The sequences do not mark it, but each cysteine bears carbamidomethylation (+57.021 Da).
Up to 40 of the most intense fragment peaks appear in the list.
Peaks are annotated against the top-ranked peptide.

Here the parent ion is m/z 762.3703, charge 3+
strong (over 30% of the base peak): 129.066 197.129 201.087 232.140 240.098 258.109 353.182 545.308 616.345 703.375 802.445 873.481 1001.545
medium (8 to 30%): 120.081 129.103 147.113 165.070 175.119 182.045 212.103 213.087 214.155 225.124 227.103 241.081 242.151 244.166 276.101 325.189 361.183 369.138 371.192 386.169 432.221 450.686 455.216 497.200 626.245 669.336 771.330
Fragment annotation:
y(1) +R	175.12
y(2) +G	232.14
y(3) +E	361.18
y(4) +A	432.22
y(5) +I	545.31
y(6) +A	616.35
y(7) +S	703.38
y(8) +V	802.45
y(9) +A	873.48
y(10) +Q	1001.55
b(2) +QE	258.11
b(3) +Q	386.17
b(6) +QEQ	771.33
b(2)-H2O	240.10
b(2)-NH3	241.08
b(3)-NH3	369.14
b(4)-NH3	497.20
b(5)-NH3	626.25
internal EA	201.09
internal LQ-CO	214.16
internal LQ	242.15
internal ELQ-H2O	353.18
internal ELQ	371.19
Proposed peptide: QEQQEQEAAELQAVSAIAEGR (very strong)
Monoisotopic mass: 2284.0931 Da
Matched intensity: 70%
Backbone bonds with an ion: 13 of 20
Species: Proteus mirabilis
Observed mass: 2284.089 Da
Order not fixed by the main ion series: Q1-E2, Q4-Q6, E7-L11

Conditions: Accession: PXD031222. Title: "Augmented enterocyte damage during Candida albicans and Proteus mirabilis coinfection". The study covers Candida albicans and Proteus mirabilis HI4320. Sample conditions: strain: HI4320; medium: KBM cell culture medium; treatment: none (unconditioned medium); time: 5 h. The protein sample was treated with trypsin for digestion. Note that the instrument was Q Exactive HF.